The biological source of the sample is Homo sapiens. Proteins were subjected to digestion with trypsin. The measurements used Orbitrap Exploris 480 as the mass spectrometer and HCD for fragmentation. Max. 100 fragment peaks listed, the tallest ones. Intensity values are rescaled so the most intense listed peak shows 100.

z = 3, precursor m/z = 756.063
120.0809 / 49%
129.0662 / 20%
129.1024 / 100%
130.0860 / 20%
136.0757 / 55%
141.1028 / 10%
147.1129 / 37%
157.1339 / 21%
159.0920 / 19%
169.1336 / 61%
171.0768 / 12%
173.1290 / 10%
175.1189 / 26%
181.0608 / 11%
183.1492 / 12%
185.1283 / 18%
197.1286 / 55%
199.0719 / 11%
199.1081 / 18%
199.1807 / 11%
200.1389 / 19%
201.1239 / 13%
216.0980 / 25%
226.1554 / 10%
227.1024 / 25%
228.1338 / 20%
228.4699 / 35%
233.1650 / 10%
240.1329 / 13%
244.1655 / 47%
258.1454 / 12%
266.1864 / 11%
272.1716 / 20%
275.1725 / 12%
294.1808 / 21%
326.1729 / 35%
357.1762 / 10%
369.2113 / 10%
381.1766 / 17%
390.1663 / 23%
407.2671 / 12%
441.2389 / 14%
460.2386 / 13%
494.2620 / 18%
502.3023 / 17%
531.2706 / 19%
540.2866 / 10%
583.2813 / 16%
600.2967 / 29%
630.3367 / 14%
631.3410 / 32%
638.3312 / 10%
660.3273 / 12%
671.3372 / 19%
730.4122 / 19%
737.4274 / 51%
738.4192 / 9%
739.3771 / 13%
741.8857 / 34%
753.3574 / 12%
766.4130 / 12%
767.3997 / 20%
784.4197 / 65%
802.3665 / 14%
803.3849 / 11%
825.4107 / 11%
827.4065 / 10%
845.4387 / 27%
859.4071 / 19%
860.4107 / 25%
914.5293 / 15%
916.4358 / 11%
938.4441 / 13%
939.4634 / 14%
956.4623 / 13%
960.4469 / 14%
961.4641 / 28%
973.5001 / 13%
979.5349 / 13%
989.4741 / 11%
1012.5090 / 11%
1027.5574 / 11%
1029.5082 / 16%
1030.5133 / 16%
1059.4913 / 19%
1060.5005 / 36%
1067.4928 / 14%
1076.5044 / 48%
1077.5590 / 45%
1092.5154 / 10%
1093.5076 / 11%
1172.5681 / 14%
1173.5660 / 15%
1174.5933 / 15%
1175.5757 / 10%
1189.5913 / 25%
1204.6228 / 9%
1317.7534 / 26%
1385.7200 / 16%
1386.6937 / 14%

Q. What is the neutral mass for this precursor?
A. 2265.167 Da, obtained as 3 × (m/z − 1.00728).

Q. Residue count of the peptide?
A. Length: 20 residues.

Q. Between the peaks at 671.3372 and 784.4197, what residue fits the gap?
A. The step is 113.0825; leucine or isoleucine (L/I) has residue mass 113.0841 and matches it.

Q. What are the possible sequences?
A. ALKDENLPPVICQDVENLQK (99%)

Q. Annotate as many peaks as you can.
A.
  129.1024 y_1-H2O
  130.0860 y_1-NH3
  147.1129 y_1
  157.1339 a_2
  185.1283 b_2
  258.1454 y_2-NH3
  275.1725 y_2
  294.1808 internal PPV
  357.1762 internal ENL
  407.2671 internal LPPV
  441.2389 b_8++
  502.3023 y_4
  631.3410 y_5
  638.3312 internal PPVICQ
  671.3372 b_6
  730.4122 y_6
  741.8857 y_13++
  766.4130 b_7-H2O
  767.3997 b_7-NH3
  784.4197 b_7
  845.4387 y_7
  956.4623 y_8-NH3
  973.5001 y_8
  1059.4913 y_9-NH3
  1076.5044 y_9
  1172.5681 y_10-NH3
  1173.5660 y_10-NH3 13C
  1189.5913 y_10
  1385.7200 y_12

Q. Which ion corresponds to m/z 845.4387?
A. m/z 845.4387 is y_7: the last 7 residues (DVENLQK), charge 1+.

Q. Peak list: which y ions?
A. y1, y2, y4, y5, y6, y7, y8, y9, y10, y12 and y13.